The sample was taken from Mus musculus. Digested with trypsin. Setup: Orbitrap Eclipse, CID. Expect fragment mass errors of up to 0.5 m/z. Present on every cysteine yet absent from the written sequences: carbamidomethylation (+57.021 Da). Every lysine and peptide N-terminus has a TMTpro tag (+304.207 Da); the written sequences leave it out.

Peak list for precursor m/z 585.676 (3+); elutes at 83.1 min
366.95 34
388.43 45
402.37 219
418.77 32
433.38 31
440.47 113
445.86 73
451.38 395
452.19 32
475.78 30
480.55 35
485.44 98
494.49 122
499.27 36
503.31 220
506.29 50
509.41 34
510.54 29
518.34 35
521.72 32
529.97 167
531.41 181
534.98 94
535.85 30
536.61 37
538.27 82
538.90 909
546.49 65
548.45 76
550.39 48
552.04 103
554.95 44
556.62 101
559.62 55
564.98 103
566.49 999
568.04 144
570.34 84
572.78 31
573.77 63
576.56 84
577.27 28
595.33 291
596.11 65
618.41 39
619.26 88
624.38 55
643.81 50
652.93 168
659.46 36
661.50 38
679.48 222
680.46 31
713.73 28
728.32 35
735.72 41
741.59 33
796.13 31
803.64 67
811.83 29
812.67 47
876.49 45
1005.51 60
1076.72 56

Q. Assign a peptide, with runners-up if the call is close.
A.
  LISNASDALDK 0.99

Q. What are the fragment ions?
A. 566.49 -> y_2; 538.90 -> b_8(2+); 451.38 -> y_1; 595.33 -> b_9(2+); 679.48 -> y_3; 503.31 -> b_7(2+) or y_7-H2O(2+); 402.37 -> b_5(2+); 531.41 -> b_2; 652.93 -> b_10(2+); 529.97 -> b_8-H2O(2+); 494.49 -> b_7-H2O(2+); 445.86 -> b_6(2+); 803.64 -> b_5; 1076.72 -> b_8; 618.41 -> b_3; 661.50 -> y_3-H2O; 452.19 -> y_1 M+1; 680.46 -> y_3 M+1

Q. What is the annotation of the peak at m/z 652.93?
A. The m/z 652.93 peak is b_10(2+), meaning the first 10 residues (LISNASDALD), charge 2+.

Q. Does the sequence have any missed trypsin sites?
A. Zero.

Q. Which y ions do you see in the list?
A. y1, y2 and y3.